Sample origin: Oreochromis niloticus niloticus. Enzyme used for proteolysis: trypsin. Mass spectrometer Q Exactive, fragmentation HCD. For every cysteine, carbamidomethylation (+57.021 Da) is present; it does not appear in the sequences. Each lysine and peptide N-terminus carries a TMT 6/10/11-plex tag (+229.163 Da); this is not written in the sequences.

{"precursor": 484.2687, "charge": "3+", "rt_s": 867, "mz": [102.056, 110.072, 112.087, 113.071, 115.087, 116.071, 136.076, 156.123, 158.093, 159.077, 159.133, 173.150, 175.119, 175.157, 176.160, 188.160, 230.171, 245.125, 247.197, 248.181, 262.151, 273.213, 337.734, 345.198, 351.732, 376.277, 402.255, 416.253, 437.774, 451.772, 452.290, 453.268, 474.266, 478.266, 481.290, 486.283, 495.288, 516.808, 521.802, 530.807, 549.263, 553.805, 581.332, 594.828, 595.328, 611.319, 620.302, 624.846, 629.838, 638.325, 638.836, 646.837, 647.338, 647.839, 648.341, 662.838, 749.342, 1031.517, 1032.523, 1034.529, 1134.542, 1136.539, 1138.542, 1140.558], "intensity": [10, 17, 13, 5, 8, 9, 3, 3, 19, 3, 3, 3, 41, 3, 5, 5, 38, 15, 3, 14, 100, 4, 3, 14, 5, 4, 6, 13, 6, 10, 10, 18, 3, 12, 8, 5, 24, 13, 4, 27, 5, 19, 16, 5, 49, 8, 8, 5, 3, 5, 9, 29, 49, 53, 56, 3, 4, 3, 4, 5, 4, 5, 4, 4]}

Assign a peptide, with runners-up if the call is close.
#1 DKEASAESR [confident, 99%]

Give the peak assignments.
102.056 imm E; 112.087 imm R-NH3; 158.093 y1-NH3; 159.077 internal AS; 175.119 y1; 230.171 intact tag; 245.125 y2-NH3; 262.151 y2; 345.198 b1; 351.732 b2++; 416.253 b3++; 451.772 b4++; 478.266 parent-H2O+++; 486.283 b5-H2O++; 495.288 b5++; 521.802 b6-H2O++; 530.807 b6++; 549.263 y5; 553.805 y8++; 595.328 b7++; 620.302 y6; 629.838 b8-H2O++; 749.342 y7

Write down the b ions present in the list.
b1, b2, b3, b4, b5, b6 and b7.